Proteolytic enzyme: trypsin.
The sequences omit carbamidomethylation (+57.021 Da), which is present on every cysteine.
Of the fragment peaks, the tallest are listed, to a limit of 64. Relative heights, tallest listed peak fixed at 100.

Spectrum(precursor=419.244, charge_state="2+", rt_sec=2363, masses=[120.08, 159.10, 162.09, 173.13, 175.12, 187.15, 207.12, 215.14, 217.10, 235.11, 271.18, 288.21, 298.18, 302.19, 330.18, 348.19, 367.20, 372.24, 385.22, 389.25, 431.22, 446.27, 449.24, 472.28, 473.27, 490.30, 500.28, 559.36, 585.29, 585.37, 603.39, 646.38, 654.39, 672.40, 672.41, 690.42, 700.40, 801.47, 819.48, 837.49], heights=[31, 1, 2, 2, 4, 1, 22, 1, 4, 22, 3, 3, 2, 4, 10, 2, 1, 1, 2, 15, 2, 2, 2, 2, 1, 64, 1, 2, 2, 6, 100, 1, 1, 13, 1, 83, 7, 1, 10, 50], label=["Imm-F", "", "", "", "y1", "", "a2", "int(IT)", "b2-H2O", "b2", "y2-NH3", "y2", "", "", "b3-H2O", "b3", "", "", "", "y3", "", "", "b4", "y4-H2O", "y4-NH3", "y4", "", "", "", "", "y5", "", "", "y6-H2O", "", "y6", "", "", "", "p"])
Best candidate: FSITTLR 0.50 or FSLTTLR 0.50
Observed mass: 836.473 Da